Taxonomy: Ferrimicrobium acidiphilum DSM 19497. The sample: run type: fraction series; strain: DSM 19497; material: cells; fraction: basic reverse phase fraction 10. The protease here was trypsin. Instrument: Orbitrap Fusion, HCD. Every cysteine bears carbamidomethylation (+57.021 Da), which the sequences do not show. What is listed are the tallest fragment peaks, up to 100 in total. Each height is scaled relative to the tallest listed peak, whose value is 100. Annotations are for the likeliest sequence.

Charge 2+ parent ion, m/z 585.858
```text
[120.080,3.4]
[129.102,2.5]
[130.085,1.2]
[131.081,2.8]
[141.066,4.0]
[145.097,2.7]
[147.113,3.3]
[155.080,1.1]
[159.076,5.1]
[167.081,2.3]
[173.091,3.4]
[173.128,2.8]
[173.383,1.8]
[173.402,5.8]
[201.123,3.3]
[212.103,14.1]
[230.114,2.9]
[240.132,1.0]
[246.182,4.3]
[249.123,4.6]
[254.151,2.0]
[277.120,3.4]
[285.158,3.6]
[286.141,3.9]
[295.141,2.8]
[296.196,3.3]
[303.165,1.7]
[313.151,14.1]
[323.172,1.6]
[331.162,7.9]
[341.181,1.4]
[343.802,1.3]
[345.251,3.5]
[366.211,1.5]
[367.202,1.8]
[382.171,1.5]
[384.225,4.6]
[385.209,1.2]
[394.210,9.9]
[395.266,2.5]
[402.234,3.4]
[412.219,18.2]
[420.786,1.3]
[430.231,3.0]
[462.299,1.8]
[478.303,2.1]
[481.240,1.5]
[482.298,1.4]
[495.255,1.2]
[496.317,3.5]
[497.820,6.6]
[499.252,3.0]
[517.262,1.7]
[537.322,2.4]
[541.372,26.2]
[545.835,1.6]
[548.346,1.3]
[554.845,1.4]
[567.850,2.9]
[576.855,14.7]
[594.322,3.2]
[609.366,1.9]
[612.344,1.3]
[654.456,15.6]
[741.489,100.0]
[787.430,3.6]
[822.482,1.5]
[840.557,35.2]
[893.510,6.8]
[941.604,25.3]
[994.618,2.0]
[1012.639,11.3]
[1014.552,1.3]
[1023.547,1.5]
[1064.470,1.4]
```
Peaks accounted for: 129.102 -> y1-H2O; 130.085 -> y1-NH3; 131.081 -> a2; 141.066 -> b2-H2O; 145.097 -> internal TA-CO; 147.113 -> y1; 155.080 -> internal TA-H2O; 159.076 -> b2; 173.091 -> internal TA; 173.128 -> internal TV-CO; 201.123 -> internal TV; 212.103 -> b3-H2O; 230.114 -> b3; 246.182 -> y2; 296.196 -> internal PVV; 303.165 -> a4; 313.151 -> b4-H2O; 331.162 -> b4; 345.251 -> y3; 395.266 -> internal PVVV; 402.234 -> a5; 412.219 -> b5-H2O; 420.786 -> y8++; 430.231 -> b5; 462.299 -> y9-H2O++; 497.820 -> y10-H2O++; 499.252 -> b6-H2O; 517.262 -> b6; 541.372 -> y5; 548.346 -> y11-H2O++; 576.855 -> precursor-H2O++; 654.456 -> y6; 741.489 -> y7; 840.557 -> y8; 941.604 -> y9; 1012.639 -> y10
Peptide call: GTATVSLPVVVK (very strong)
Calculated mass: 1169.7020 Da
Bonds covered: 9 of 11
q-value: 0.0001
Protein match: Uncharacterized protein (FEAC_18150, A0A0D8FT46)
Location: 535-546